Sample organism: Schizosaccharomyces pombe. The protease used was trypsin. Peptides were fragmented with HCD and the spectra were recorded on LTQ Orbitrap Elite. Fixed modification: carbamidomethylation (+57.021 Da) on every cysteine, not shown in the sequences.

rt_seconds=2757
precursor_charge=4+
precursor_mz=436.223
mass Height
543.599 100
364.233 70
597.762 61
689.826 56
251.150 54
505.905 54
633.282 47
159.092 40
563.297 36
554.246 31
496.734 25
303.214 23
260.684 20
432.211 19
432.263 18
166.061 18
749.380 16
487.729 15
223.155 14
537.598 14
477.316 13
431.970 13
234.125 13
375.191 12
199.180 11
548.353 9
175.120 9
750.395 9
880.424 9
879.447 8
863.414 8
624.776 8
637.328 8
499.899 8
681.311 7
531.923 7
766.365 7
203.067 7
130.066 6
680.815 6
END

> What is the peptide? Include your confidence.
IIHIASDENWMEKR
Estimated confidence: 99%

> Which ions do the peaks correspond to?
imm W at 159.092 | y1 at 175.120 | a2 at 199.180 | int(SD) at 203.067 | int(IH-28) at 223.155 | int(IH) at 251.150 | y2 at 303.214 | b3 at 364.233 | y5^2 at 375.191 | p-17^4 at 431.970 | y6^2 at 432.211 | b4 at 477.316 | y7-18^2 at 487.729 | y7^2 at 496.734 | y12^3 at 505.905 | y13^3 at 543.599 | b5 at 548.353 | y8^2 at 554.246 | y4 at 563.297 | y9^2 at 597.762 | y10^2 at 633.282 | y11-18^2 at 680.815 | y11-17^2 at 681.311 | y11^2 at 689.826 | y5 at 749.380 | y6 at 863.414 | b8 at 879.447

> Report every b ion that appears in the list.
b3, b4, b5 and b8.

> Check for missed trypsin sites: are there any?
Cleavage was missed after K13, for a total of 1.

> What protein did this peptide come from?
Pre-mRNA-splicing factor cwf28 (cwf28, O43031), residues 55 to 68.

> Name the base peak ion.
Ion: y13^3. m/z: 543.599. Corresponds to the last 13 residues (IHIASDENWMEKR), charge 3+.